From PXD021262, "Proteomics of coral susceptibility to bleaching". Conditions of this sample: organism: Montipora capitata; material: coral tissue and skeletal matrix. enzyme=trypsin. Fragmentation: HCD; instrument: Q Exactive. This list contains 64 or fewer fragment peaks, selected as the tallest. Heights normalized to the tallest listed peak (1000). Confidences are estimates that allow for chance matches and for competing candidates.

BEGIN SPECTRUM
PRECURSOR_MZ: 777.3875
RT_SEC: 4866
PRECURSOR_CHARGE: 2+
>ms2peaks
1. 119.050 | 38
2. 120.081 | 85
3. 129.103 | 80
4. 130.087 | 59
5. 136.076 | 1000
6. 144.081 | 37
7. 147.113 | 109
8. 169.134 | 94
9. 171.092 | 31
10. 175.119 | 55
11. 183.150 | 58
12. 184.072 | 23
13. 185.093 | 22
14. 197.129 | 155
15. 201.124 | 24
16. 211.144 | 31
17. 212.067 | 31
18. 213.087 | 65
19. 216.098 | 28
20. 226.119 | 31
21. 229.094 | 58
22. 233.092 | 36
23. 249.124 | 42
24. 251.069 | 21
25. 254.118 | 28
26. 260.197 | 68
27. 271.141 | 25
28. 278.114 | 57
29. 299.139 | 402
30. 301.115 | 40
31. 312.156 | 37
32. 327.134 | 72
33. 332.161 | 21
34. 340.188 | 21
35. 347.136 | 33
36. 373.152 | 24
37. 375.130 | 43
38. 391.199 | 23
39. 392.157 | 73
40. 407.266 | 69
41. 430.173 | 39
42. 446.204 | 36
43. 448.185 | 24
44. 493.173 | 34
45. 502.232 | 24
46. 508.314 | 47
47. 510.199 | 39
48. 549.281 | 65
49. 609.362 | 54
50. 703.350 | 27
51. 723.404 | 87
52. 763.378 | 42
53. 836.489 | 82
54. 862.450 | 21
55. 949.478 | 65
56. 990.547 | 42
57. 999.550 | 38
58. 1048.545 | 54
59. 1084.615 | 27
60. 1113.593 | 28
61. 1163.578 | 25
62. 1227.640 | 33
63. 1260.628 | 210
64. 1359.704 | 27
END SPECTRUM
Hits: {"YYNNYLNTTFIK": 0.99}
Modifications: none
Theoretical neutral mass: 1552.7562 Da
Bonds covered: 10 of 11
What each peak is:
y1: 147.113
y2: 260.197
y3: 407.266
y4: 508.314
y5: 609.362
y6: 723.404
y7: 836.489
y8: 999.550
y9: 1113.593
y10: 1227.640
b2: 327.134
y1-H2O: 129.103
y1-NH3: 130.087
a2: 299.139
int(NT): 216.098
int(NN): 229.094
int(TF): 249.124
int(YN): 278.114
int(NYL): 391.199
int(YNN): 392.157
Imm-F: 120.081
Imm-Y: 136.076